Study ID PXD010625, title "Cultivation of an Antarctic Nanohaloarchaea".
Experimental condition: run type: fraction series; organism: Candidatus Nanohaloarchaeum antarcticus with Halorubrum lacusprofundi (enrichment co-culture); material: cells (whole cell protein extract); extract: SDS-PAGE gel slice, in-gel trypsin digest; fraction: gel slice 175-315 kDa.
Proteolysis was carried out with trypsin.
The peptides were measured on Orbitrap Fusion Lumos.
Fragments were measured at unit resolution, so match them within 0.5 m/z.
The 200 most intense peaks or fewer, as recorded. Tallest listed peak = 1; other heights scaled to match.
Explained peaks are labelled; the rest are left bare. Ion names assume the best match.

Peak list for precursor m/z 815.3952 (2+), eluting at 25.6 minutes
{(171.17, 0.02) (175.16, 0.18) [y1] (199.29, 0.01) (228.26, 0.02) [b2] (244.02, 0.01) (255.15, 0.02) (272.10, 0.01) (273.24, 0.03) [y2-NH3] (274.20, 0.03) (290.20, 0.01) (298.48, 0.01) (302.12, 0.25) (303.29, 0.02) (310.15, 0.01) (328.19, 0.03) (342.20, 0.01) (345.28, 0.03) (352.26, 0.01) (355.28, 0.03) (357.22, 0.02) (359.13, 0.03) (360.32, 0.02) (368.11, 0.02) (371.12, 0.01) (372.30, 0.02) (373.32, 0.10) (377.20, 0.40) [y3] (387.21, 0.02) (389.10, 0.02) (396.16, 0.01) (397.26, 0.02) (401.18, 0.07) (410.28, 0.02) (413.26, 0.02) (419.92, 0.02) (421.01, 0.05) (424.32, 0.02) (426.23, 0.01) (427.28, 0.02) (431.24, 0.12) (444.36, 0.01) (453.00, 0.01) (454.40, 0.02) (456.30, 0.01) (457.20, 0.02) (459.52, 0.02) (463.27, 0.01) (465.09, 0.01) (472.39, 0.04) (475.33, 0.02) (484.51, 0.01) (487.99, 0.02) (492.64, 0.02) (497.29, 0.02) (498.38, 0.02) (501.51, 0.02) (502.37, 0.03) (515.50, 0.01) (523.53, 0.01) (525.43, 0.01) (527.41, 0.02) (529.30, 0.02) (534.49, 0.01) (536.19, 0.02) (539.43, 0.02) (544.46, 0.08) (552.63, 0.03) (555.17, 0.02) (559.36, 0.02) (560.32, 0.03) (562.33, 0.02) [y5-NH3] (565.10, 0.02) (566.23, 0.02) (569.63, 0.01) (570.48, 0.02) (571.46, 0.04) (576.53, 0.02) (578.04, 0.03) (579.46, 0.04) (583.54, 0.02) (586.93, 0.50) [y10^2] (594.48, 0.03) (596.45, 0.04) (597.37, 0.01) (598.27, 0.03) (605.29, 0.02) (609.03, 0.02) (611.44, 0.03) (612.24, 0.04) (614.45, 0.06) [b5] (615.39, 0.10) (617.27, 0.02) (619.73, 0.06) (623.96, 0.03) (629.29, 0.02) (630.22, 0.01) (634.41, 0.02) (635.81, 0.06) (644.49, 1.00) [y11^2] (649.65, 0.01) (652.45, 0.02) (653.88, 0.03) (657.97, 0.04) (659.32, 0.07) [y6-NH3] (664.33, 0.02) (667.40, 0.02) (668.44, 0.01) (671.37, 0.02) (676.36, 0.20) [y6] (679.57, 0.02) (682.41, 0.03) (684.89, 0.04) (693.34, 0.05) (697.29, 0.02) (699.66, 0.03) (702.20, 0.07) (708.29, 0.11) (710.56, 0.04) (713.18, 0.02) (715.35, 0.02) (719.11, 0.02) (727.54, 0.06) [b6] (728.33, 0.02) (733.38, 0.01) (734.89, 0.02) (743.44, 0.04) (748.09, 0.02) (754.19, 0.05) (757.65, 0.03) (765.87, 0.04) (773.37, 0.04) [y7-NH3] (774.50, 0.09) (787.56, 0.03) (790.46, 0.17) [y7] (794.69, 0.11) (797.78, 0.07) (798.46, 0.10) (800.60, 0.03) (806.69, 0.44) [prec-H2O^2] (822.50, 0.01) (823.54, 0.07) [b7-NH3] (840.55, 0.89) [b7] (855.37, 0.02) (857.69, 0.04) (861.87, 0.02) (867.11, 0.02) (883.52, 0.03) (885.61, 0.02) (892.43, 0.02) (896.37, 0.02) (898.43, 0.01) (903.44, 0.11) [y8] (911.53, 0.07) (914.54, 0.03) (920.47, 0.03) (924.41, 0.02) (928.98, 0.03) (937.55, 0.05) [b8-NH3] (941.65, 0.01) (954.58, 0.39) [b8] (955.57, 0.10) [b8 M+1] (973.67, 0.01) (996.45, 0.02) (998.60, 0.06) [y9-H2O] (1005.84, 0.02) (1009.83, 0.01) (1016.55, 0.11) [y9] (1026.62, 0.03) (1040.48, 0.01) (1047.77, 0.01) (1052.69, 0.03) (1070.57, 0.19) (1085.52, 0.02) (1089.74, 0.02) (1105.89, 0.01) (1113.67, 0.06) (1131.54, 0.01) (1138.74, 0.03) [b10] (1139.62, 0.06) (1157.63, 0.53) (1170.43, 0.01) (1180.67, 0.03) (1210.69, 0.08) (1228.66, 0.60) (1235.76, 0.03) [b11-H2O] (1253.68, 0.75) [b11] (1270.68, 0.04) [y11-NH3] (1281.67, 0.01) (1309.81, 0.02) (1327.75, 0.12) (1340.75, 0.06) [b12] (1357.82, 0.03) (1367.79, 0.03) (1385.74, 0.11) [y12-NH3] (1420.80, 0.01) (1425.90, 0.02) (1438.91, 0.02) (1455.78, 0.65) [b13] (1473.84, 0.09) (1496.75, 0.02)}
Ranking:
1. VQDDRLLNPSDSDR (99%)
Molecular formula: C65H108N22O27
Monoisotopic mass: 1628.7754 Da
Mass error: +0.3 ppm
Intensity explained: 51%
Bond coverage: 11 of 13
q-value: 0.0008
Measured neutral mass: 1628.776 Da
Residues the ladder does not order: V1-Q2, P9-S10